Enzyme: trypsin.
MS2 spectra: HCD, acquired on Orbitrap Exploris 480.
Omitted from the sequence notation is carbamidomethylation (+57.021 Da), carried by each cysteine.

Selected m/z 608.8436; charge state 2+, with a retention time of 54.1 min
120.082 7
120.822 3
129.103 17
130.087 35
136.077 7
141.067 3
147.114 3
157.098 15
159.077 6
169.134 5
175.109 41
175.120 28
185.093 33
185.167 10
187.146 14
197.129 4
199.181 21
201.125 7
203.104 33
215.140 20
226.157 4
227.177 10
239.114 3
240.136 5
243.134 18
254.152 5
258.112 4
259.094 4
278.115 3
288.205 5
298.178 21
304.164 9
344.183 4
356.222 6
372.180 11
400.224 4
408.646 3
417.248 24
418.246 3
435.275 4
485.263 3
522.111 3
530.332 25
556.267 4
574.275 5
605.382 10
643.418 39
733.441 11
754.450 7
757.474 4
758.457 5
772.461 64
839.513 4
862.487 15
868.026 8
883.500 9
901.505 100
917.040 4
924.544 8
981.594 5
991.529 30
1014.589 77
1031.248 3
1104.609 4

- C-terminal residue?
  Arginine (R)

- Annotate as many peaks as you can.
  175.120  y1 +R
304.164  y2 +E
417.248  y3 +I
530.332  y4 +L
643.418  y5 +L
772.461  y6 +E
901.505  y7 +E
1014.589  y8 +L
203.104  b2 +TT
574.275  b5 +LEE
400.224  y3-NH3
754.450  y6-H2O
883.500  y7-H2O
185.093  b2-H2O
298.178  b3-H2O
556.267  b5-H2O
175.109  a2
187.146  int(TL-CO)
197.129  int(TL-H2O)
199.181  int(LL-CO)
215.140  int(TL)
227.177  int(LL)
243.134  int(LE)
259.094  int(EE)
344.183  int(TLE)
356.222  int(ELL)
372.180  int(LEE)
485.263  int(LEEL)

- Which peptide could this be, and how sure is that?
  TTLEELLIER (almost certain, 99%)

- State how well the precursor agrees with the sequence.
  Calculation gives m/z 608.8428, hence an error of +1.3 ppm.

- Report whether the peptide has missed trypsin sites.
  The peptide contains none.